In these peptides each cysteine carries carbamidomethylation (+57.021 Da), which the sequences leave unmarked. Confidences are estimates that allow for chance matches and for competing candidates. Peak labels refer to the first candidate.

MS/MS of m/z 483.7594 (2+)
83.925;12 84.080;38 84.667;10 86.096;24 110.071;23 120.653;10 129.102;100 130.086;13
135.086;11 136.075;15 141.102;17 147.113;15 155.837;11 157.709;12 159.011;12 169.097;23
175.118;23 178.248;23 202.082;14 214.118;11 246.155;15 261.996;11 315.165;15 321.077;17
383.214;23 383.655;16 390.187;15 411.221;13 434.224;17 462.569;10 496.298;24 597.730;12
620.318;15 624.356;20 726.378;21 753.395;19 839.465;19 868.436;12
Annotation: 175.118 = y_1 +R | 246.155 = y_2 +A | 383.214 = y_3 +H | 496.298 = y_4 +I | 624.356 = y_5 +Q | 753.395 = y_6 +E | 434.224 = y_7²⁺ +N | 214.118 = b_2 +VN | 315.165 = a_3 | 86.096 = immonium L/I | 110.071 = immonium H
Candidates:
#1 VNEQIHAR (prob. 99%)
Theoretical neutral mass: 965.5043 Da
Explained intensity: 30%
Cleavages seen: 7 of 7
Protein: Translation initiation factor IF-3 (infC, A0A0H5B156)
Protein's organism: Prevotella intermedia

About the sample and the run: The sample was prepared from Prevotella intermedia ATCC 25611 = DSM 20706. Sample conditions: strain: ATCC 25611. Protein digestion was performed with trypsin. Which instrument? Orbitrap Fusion Lumos.